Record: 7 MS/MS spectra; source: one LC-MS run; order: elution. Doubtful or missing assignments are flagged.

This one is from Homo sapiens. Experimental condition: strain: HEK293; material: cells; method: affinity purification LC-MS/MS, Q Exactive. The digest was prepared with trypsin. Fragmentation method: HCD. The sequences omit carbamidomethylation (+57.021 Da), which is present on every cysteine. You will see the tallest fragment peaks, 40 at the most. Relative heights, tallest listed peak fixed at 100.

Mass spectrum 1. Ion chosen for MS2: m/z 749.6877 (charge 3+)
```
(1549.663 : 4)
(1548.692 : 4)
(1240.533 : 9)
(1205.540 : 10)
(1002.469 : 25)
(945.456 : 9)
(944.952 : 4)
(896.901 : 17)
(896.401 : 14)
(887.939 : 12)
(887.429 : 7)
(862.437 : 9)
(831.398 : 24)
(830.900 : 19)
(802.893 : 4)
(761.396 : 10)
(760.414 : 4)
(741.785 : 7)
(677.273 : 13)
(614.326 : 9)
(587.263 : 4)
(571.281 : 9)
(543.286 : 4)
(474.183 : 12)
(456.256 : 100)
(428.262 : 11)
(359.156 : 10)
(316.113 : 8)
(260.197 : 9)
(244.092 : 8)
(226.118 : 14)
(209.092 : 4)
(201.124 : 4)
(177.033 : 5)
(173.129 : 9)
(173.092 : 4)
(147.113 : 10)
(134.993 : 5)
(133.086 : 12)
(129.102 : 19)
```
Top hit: DKDDLGPDRFSTLTDDPSPR (confidence 90%)
Modifications: none | Protein match: GTPase-activating protein and VPS9 domain-containing protein 1 (GAPVD1, Q14C86) | Protein positions: 1002-1021
Fragment ions:
* 456.256 = y4
* 1002.469 = y18 2+
* 831.398 = y15 2+ isotope
* 830.900 = y15 2+
* 896.901 = b16 2+ isotope
* 896.401 = b16 2+
* 226.118 = b2-H2O
* 474.183 = b4
* 359.156 = b3
* 945.456 = y17 2+ isotope
* 571.281 = y5
* 887.429 = y16 2+
* 944.952 = y17 2+
* 587.263 = b5

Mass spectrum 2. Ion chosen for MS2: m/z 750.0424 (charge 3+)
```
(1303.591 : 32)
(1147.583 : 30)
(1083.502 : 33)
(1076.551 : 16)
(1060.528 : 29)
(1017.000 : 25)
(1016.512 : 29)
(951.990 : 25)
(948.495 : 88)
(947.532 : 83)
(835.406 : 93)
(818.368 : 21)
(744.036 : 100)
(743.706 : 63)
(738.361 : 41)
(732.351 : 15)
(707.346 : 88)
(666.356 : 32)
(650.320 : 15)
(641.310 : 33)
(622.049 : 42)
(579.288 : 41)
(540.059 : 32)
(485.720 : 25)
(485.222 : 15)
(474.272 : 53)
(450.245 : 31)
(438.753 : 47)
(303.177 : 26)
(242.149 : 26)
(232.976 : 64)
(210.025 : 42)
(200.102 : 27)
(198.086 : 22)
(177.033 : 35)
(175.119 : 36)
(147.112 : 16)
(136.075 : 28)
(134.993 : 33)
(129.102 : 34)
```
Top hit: QSEQQRETLAQLQQEFQR via the M+1 peak (confidence 90%)
Modifications: none | Protein match: Prefoldin subunit 6 (PFDN6, O15212) | Protein positions: 100-117
Fragment ions:
* 744.036 = p-NH3 3+
* 835.406 = y6
* 707.346 = y5
* 948.495 = y7
* 743.706 = p-H2O 3+
* 579.288 = y4
* 175.119 = y1
* 641.310 = b11-H2O 2+
* 1083.502 = b9-NH3
* 450.245 = y3
* 1147.583 = y9
* 1016.512 = y16 2+
* 200.102 = int(AQ)
* 303.177 = y2
* 242.149 = int(QL)
* 485.720 = b8-H2O 2+ isotope
* 951.990 = y15 2+
* 198.086 = b2-H2O
* 1076.551 = y8
* 650.320 = b11 2+
* 485.222 = b8-H2O 2+

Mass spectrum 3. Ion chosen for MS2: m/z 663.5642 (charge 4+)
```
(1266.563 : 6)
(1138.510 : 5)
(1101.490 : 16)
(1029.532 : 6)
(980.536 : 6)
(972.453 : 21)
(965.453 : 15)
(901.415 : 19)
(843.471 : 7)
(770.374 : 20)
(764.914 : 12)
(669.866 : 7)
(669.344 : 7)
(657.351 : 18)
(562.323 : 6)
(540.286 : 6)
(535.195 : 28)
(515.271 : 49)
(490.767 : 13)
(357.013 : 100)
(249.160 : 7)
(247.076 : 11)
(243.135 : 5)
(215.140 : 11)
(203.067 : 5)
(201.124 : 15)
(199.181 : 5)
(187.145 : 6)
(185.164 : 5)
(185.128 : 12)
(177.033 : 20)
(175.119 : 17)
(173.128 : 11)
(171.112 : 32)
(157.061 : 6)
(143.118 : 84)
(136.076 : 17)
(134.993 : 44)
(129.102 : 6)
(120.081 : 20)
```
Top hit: AVEDINEHITDAQLEAMTELHDR via the M+1 peak (confidence 80%)
Fragment ions:
* 143.118 = a2
* 171.112 = b2
* 972.453 = y8
* 770.374 = y6
* 901.415 = y7
* 175.119 = y1
* 1101.490 = y9
* 540.286 = y4

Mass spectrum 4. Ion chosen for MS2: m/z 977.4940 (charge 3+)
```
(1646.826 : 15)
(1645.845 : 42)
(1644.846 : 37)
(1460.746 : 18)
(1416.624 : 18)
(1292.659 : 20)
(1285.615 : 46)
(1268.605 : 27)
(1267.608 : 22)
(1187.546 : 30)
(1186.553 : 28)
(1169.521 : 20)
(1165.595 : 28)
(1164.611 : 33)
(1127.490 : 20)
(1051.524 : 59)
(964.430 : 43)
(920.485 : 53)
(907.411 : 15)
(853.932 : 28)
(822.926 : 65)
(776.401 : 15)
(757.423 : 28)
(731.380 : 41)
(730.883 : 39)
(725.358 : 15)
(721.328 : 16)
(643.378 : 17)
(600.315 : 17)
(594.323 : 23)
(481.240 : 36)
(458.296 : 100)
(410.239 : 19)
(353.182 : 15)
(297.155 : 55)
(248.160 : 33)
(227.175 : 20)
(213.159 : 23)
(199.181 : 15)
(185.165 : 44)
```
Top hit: MGQLGLGNQTDAVPSPAQIMYNGQPITK via the M+1 peak (confidence 90%)
Modifications: none | Protein match: Protein RCC2 (RCC2, Q9P258) | Protein positions: 231-258
Fragment ions:
* 458.296 = y4
* 822.926 = y15 2+
* 1051.524 = y9
* 297.155 = int(PAQ)
* 920.485 = y8
* 1285.615 = b13
* 1645.845 = y15 isotope
* 731.380 = y13 2+ isotope
* 730.883 = y13 2+
* 1644.846 = y15
* 481.240 = int(PSPAQ)
* 248.160 = y2
* 1164.611 = y10
* 1186.553 = b12
* 757.423 = y7
* 1268.605 = b13-NH3
* 594.323 = int(PSPAQI)
* 1267.608 = b13-H2O
* 1169.521 = b12-NH3
* 1292.659 = y11
* 410.239 = int(PAQI)
* 1460.746 = y13
* 643.378 = y6
* 600.315 = b6
* 353.182 = int(PSPA)

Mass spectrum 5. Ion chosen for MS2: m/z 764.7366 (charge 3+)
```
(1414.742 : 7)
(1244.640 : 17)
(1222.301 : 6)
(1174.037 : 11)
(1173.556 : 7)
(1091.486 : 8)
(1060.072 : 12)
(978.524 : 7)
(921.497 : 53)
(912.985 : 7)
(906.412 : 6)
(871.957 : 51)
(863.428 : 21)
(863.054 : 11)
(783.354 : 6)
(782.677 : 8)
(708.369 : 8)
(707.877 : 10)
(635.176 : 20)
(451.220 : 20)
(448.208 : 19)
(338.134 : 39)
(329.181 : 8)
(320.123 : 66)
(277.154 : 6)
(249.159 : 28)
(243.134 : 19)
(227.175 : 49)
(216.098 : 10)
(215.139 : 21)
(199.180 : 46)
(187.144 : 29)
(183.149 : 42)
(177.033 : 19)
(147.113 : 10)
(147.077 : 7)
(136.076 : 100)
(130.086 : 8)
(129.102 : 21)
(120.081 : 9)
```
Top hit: SSYIVSQIAVAYHNIRDIDK (confidence 90%)
Modifications: none | Protein match: Cell division cycle protein 23 homolog (CDC23, Q9UJX2) | Protein positions: 262-281
Fragment ions:
* 136.076 = imm. Y
* 320.123 = b3-H2O
* 921.497 = y16 2+
* 871.957 = y15 2+
* 338.134 = b3
* 249.159 = int(YI-CO)
* 129.102 = y1-H2O
* 451.220 = b4
* 1244.640 = y10
* 707.877 = y12 2+
* 147.113 = y1
* 216.098 = int(SQ)
* 130.086 = y1-NH3
* 329.181 = int(SQI)
* 912.985 = y16-NH3 2+
* 1414.742 = y12
* 147.077 = a2
* 277.154 = int(YI)

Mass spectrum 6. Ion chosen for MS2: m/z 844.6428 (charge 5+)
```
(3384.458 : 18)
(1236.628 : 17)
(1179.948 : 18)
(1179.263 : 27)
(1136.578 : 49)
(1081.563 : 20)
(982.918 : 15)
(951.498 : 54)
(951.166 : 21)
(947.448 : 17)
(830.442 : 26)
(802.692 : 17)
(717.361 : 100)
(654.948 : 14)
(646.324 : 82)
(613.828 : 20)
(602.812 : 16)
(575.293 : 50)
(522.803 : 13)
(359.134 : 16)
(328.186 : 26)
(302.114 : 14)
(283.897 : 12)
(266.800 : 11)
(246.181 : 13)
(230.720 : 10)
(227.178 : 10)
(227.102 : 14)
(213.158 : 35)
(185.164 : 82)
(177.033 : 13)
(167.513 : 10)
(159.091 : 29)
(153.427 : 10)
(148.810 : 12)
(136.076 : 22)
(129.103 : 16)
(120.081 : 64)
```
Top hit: VLDWGLQEQLWPHMEALRPRPSVYIPEFIAANQSAR via the M+1 peak (confidence 60%)
Fragment ions:
* 717.361 = y7
* 646.324 = y6
* 185.164 = a2
* 120.081 = imm. F
* 951.498 = y17-NH3 2+
* 575.293 = y5
* 213.158 = b2
* 159.091 = imm. W
* 830.442 = y8
* 328.186 = b3
* 136.076 = imm. Y
* 359.134 = int(DWG)
* 227.102 = int(PE)
* 302.114 = int(DW)

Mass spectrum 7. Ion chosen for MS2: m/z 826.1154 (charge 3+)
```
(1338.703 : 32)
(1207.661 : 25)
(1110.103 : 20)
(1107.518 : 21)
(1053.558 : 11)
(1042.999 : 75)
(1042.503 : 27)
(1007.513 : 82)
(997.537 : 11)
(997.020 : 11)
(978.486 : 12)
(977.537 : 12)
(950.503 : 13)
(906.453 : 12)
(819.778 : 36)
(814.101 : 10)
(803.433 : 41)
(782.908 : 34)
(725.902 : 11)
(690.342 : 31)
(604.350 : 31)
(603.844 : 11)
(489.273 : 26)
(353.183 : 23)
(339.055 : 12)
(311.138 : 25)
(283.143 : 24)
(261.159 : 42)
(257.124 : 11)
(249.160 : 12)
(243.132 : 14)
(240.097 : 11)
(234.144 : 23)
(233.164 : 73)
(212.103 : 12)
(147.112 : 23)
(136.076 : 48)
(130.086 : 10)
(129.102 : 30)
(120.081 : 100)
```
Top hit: QQLLTLRELEMIGFIENNVSK via the M+1 peak (confidence 90%)
Modifications: none | Protein match: Pachytene checkpoint protein 2 homolog (TRIP13, Q15645) | Protein positions: 348-368
Fragment ions:
* 120.081 = imm. F
* 1007.513 = y9
* 233.164 = int(FI-CO)
* 261.159 = int(FI)
* 803.433 = y7
* 819.778 = p-H2O 3+
* 1338.703 = b11-NH3
* 604.350 = b10-H2O 2+ isotope
* 690.342 = y6
* 129.102 = y1-H2O
* 1207.661 = b10-NH3
* 353.183 = b3-NH3
* 234.144 = y2
* 147.112 = y1
* 1110.103 = y19 2+
* 243.132 = int(EL)
* 950.503 = y8
* 603.844 = b10-H2O 2+
* 240.097 = b2-NH3
* 725.902 = b12-H2O 2+
* 1053.558 = y18 2+
* 257.124 = b2
* 997.020 = y17 2+
* 130.086 = y1-NH3